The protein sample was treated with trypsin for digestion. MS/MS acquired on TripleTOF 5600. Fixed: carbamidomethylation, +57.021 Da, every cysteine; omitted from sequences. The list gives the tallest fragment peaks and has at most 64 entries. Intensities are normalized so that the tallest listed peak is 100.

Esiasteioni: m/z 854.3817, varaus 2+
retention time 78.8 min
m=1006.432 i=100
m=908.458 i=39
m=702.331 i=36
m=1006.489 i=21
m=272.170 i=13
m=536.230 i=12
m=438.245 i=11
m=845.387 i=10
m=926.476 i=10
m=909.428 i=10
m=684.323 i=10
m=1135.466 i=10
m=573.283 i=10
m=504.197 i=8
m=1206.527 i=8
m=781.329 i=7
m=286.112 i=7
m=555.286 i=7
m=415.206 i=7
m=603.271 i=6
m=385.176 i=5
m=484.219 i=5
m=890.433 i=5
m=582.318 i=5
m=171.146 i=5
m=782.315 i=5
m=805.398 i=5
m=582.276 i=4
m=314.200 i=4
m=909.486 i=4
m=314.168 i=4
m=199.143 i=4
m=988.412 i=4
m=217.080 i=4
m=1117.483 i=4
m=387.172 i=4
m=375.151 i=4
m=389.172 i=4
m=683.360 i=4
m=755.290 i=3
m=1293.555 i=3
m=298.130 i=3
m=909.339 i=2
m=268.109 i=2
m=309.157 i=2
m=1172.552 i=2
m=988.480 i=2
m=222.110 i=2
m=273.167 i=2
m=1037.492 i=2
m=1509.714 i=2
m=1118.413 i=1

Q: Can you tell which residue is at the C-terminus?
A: Arginine (R).

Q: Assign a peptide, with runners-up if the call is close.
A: VVDTSAEPGATGSPS[Phospho]PR
Assignment confidence: 98%

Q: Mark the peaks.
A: 171.146: a2; 199.143: b2; 217.080: internal DT; 272.170: y2; 314.168: b3; 375.151: internal DTSA; 438.245: y4-H3PO4; 536.230: y4; 555.286: b6-H2O; 573.283: b6; 683.360: y7-H3PO4; 684.323: b7-H2O; 702.331: b7; 781.329: y7; 805.398: precursor-H3PO4^2; 845.387: precursor-H2O^2; 908.458: y10-H3PO4; 909.428: b10-H2O; 988.412: y10-H2O; 1006.432: y10; 1037.492: y11-H3PO4; 1117.483: y11-H2O; 1135.466: y11; 1172.552: b13; 1206.527: y12; 1293.555: y13

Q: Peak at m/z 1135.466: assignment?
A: For m/z 1135.466, the assignment is y11: the last 11 residues (EPGATGSPSPR), charge 1+.